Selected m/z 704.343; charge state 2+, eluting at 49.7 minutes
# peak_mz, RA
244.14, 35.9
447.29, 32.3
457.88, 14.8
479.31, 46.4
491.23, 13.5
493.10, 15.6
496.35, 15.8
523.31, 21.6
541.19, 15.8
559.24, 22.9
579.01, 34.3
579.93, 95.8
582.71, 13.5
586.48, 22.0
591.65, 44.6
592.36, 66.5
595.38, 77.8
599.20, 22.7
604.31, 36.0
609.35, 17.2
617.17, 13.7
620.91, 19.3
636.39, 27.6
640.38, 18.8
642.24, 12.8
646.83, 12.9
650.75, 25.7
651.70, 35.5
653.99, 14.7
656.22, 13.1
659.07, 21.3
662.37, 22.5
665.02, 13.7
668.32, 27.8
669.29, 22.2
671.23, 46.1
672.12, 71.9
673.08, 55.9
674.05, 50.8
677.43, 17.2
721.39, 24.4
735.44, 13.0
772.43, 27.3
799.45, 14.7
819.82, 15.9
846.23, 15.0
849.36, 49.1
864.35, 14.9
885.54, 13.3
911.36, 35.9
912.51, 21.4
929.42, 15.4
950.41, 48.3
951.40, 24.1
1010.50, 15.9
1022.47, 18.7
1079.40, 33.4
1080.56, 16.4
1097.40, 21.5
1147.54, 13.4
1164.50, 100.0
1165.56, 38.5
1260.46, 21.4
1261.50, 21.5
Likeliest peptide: AEQETQEINAFK - very strong
PTMs: none; Molecular formula: C60H94N16O23; Theoretical neutral mass: 1406.6678 Da; Matched intensity: 27%; Cleavages seen: 8 of 11; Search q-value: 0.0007; Neutral mass: 1406.671 Da
Fragment matches:
m/z 479.31: y4
m/z 541.19: b5-H2O
m/z 559.24: b5
m/z 592.36: y5
m/z 604.31: y10++
m/z 721.39: y6
m/z 849.36: y7
m/z 911.36: b8-H2O
m/z 912.51: b8-H2O isotope
m/z 929.42: b8
m/z 950.41: y8
m/z 951.40: y8 isotope
m/z 1079.40: y9
m/z 1080.56: y9 isotope
m/z 1097.40: b10-NH3
m/z 1261.50: b11

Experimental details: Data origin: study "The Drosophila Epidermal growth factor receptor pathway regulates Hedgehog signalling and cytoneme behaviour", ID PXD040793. Organism: Drosophila melanogaster. Sample conditions: material: whole larvae; genotype: act-Gal4, Gal80ts > UAS-Ihog-RFP; treatment: RFP-Trap pull-down of Ihog-RFP; time: 18 h transgene expression; extract: RFP-Trap immunoprecipitate. Protein digestion was performed with trypsin. Spectra were recorded on LTQ Orbitrap Velos using CID fragmentation. Fragment tolerance: 0.5 m/z.